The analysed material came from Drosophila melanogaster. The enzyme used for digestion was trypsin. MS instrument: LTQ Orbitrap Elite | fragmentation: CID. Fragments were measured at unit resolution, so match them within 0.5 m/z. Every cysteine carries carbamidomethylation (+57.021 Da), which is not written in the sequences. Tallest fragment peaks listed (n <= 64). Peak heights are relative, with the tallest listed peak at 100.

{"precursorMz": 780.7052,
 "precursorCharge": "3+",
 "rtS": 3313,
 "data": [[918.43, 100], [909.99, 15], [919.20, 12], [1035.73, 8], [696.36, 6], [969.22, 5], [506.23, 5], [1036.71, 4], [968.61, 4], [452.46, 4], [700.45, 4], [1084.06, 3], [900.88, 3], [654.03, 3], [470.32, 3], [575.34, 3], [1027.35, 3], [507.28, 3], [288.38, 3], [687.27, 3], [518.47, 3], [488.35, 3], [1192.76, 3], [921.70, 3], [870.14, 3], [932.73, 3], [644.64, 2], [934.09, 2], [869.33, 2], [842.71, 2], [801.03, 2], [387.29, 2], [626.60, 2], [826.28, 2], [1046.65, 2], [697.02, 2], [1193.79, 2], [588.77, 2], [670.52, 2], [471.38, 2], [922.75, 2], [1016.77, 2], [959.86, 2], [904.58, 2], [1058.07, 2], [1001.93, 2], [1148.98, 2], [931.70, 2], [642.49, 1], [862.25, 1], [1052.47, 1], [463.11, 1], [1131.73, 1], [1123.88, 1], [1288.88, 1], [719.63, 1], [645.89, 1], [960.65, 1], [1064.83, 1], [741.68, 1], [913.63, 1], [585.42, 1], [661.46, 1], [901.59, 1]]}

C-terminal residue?
Arginine (R)

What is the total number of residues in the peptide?
Length: 20 residues.

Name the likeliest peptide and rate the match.
SSTETPPSYNQLNYNENLLR (99%)

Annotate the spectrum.
y2 (288.38) | y7 (921.70) | y8 (1035.73) | y8²⁺ (518.47) | y15²⁺ (918.43) | y16²⁺ (968.61) | b5 (506.23) | b7 (700.45) | b11 (1192.76) | b18²⁺ (1027.35) | y5-H2O (626.60) | b4-H2O (387.29) | b5-H2O (488.35) | y7 iso1 (922.75) | y8 iso1 (1036.71) | b11 iso1 (1193.79)